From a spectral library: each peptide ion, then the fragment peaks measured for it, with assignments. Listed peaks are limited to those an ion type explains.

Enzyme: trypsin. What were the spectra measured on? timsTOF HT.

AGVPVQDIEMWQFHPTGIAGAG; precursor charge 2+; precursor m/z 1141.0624
mz 552.314 abund 15 b6
mz 643.339 abund 12 y8
mz 667.343 abund 16 b7
mz 780.418 abund 14 b8
mz 909.465 abund 17 b9
mz 927.466 abund 12 y10
mz 1039.506 abund 23 b19^2+
mz 1055.530 abund 10 y11
mz 1241.613 abund 11 y12
mz 2006.982 abund 40 b18
mz 2053.979 abund 190 y19
mz 2078.009 abund 34 b19
mz 2153.048 abund 12 y20
mz 2206.073 abund 31 b21
mz 2281.109 abund 999 p
Confidence in the match: 0.99

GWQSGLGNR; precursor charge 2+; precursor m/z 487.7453
mz 244.111 abund 67 b2
mz 315.166 abund 29 int. SGLG
mz 346.181 abund 203 y3
mz 366.194 abund 30 y7^2+
mz 372.163 abund 35 b3
mz 459.204 abund 31 b4
mz 459.229 abund 30 y8^2+
mz 459.275 abund 38 y4
mz 516.291 abund 410 y5
mz 586.291 abund 33 y6-NH3
mz 603.322 abund 999 y6
mz 713.370 abund 484 y7-H2O
mz 714.351 abund 235 y7-NH3
mz 731.379 abund 940 y7
Confidence in the match: 0.99

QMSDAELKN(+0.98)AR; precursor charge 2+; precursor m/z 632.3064
mz 246.158 abund 117 y2
mz 361.183 abund 75 y3
mz 444.156 abund 25 b4-H2O
mz 445.135 abund 38 b4-NH3
mz 489.278 abund 87 y4
mz 502.755 abund 36 y9^2+
mz 516.180 abund 42 b5-NH3
mz 568.268 abund 38 y10^2+
mz 602.355 abund 88 y5
mz 623.297 abund 603 p-H2O^2+
mz 645.221 abund 38 b6-NH3
mz 731.408 abund 50 y6
mz 802.447 abund 74 y7
mz 885.405 abund 21 b8-H2O
mz 917.470 abund 37 y8
mz 986.479 abund 15 y9-H2O
mz 1001.421 abund 32 b9-NH3
mz 1004.499 abund 122 y9
mz 1263.601 abund 999 p
Confidence in the match: 0.99

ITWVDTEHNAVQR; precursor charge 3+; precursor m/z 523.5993
mz 288.137 abund 21 int. TW
mz 303.178 abund 27 y2
mz 362.702 abund 22 y6^2+
mz 402.250 abund 45 y3
mz 452.221 abund 31 y11^3+
mz 473.283 abund 81 y4
mz 477.739 abund 40 y8^2+
mz 526.251 abund 35 y9-H2O^2+
mz 575.783 abund 56 y10-H2O^2+
mz 587.325 abund 116 y5
mz 724.385 abund 113 y6
mz 853.428 abund 46 y7
mz 954.472 abund 72 y8
mz 1069.506 abund 501 y9
mz 1168.572 abund 483 y10
mz 1337.618 abund 85 y11-NH3
mz 1354.654 abund 999 y11
mz 1455.701 abund 631 y12
Confidence in the match: 0.99